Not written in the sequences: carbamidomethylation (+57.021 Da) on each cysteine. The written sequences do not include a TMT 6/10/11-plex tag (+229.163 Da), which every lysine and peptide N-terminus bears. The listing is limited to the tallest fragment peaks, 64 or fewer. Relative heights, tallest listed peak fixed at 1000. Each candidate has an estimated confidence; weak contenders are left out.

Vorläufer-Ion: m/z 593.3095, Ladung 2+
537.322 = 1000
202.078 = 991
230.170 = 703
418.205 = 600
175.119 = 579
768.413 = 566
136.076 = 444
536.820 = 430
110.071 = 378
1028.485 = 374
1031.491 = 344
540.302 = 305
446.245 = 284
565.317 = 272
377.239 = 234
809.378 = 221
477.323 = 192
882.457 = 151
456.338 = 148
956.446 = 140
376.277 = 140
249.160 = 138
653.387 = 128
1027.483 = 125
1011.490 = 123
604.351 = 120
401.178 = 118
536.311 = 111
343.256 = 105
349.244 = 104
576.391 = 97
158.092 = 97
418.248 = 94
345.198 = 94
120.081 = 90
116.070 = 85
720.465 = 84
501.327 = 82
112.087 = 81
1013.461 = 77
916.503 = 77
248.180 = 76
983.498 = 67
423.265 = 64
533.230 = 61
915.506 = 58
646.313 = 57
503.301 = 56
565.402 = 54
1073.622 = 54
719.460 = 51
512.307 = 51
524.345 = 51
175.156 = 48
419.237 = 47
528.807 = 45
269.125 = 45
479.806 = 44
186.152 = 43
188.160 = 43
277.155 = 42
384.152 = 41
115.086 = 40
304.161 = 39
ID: FYLDNER (possible) / FYIDNER (unlikely)
Explained peaks for the leading candidate:
112.087: immonium R-NH3
120.081: immonium F
136.076: immonium Y
158.092: y1-NH3+
175.119: y1+
230.170: intact tag
304.161: y2+
349.244: a1+
377.239: b1+
401.178: y3-NH3+
418.205: y3+
512.307: a2+
533.230: y4+
540.302: b2+
646.313: y5+
653.387: b3+
768.413: b4+
809.378: y6+
882.457: b5+
983.498: a6+
1011.490: b6+

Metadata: Species sampled: Chryseobacterium sp. P567. Digested with trypsin. Spectra from Orbitrap Exploris 480, fragmentation method HCD.